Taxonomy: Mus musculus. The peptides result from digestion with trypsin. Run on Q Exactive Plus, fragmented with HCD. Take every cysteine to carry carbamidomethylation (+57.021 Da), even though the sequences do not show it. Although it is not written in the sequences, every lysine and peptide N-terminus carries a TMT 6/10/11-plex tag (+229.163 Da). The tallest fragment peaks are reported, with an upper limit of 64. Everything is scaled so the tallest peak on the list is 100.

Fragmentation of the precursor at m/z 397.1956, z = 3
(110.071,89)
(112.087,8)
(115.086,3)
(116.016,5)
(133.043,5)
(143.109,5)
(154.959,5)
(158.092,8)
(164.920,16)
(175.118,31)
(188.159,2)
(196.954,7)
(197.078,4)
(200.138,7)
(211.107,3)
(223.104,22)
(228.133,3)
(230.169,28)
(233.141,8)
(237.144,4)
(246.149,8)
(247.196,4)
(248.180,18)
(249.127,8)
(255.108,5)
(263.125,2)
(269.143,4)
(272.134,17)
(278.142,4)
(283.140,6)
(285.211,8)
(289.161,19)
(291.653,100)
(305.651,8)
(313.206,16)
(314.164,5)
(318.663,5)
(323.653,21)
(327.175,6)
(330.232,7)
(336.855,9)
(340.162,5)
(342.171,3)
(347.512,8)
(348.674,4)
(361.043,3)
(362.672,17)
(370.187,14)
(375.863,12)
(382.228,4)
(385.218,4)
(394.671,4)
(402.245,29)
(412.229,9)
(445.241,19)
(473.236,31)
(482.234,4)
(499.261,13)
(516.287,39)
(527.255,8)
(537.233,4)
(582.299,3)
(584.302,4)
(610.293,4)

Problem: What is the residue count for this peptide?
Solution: It has 7 residues.

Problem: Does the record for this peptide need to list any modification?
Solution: Affirmative: oxidation on M1.

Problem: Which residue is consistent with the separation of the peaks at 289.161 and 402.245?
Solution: It works out to 113.084, which fits leucine or isoleucine (L/I) (residue mass 113.084).

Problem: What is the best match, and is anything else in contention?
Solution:
#1 M[+15.9949]CHNINR, confident

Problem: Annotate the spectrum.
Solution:
110.071 → immonium H
112.087 → immonium R-NH3
133.043 → immonium C(cam)
158.092 → y1-NH3
175.118 → y1
230.169 → tag ion
272.134 → y2-NH3
289.161 → y2
318.663 → y5-NH3^2
327.175 → y5^2
375.863 → precursor-CH4SO^3
385.218 → y3-NH3
394.671 → b4^2
402.245 → y3
473.236 → b2-CH4SO
499.261 → y4-NH3
516.287 → y4
537.233 → b2
610.293 → b3-CH4SO